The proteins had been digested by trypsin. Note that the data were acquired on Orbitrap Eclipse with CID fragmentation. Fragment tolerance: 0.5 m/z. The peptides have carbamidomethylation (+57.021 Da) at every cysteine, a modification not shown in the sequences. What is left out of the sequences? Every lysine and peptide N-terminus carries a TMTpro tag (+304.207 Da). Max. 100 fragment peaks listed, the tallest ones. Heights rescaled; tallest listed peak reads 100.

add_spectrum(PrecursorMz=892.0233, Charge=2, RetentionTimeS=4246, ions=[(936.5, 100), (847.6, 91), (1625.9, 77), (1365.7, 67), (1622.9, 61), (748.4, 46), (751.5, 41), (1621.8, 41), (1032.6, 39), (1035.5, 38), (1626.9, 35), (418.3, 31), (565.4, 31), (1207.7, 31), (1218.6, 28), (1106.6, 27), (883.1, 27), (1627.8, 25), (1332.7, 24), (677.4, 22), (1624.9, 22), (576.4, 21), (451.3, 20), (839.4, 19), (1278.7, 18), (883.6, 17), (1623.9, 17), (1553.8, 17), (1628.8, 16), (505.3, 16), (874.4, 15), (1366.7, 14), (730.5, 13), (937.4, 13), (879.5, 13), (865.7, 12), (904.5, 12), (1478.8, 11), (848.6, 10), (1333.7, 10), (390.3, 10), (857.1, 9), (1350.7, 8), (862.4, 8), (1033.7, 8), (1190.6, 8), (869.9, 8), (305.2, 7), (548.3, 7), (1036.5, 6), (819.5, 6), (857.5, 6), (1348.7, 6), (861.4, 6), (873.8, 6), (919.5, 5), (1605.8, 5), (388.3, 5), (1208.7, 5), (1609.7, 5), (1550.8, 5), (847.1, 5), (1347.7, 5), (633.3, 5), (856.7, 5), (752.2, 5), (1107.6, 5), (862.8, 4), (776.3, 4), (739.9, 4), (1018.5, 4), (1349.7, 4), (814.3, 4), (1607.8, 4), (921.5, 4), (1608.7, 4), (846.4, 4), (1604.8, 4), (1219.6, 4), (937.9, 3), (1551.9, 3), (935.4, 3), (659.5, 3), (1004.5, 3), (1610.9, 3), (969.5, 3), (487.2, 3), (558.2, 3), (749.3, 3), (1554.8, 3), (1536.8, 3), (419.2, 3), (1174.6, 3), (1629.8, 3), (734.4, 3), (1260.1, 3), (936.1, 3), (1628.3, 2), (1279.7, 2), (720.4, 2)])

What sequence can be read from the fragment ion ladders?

A precursor at m/z 892.0233 with charge 2+ means a neutral mass of 1782.032 Da.

Beginning at water plus a proton (19.018), read the y ions from the C-terminus:
y1 451.3: +432.3 = K(+304.21)
y2 565.4: +114.1 = N
y3 751.5: +186.1 = W
y4 879.5: +128.0 = Q
y5 936.5: +57.0 = G
y6 1035.5: +99.0 = V
y7 1106.6: +71.1 = A
y8 1207.7: +101.1 = T
y9 1278.7: +71.0 = A
y10 1365.7: +87.0 = S
Last y ion to MH+: 417.3 = L/I with the terminal +304.21

b ions: N-terminus first, starting mass one proton (1.007):
b1 418.3: +417.3 = L/I with the terminal +304.21
b2 505.3: +87.0 = S
b3 576.4: +71.1 = A
b4 677.4: +101.0 = T
b5 748.4: +71.0 = A
b6 847.6: +99.2 = V
b7 904.5: +56.9 = G
b8 1032.6: +128.1 = Q
b9 1218.6: +186.0 = W
b10 1332.7: +114.1 = N
Whole peptide (MH+, less water) minus the last b ion: 432.3 = K(+304.21)

The match is LSATAVGQWNK (calculated mass 1782.029 Da). Caveat: nothing in these steps tells L from I.

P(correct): 0.99
Peaks accounted for: a1 = 390.3, b1 = 418.3, b1 13C = 419.2, y1 = 451.3, b2-H2O = 487.2, b2 = 505.3, y2 = 565.4, b3 = 576.4, b4-H2O = 659.5, b4 = 677.4, a5 = 720.4, b5-H2O = 730.5, y3-NH3 = 734.4, b5 = 748.4, b5 13C = 749.3, y3 = 751.5, a6 = 819.5, b6 = 847.6, b6 13C = 848.6, y4-H2O = 861.4, y4-NH3 = 862.4, y4 = 879.5, prec-H2O++ = 883.1, b7 = 904.5, y5-NH3 = 919.5, y5 = 936.5, y5 13C = 937.4, y6-NH3 = 1018.5, b8 = 1032.6, b8 13C = 1033.7, y6 = 1035.5, y6 13C = 1036.5, y7 = 1106.6, y7 13C = 1107.6, y8 = 1207.7, y8 13C = 1208.7, b9 = 1218.6, b9 13C = 1219.6, y9 = 1278.7, y9 13C = 1279.7, b10 = 1332.7, b10 13C = 1333.7, y10-H2O = 1347.7, y10-NH3 = 1348.7, y10-NH3 13C = 1349.7, y10 = 1365.7, y10 13C = 1366.7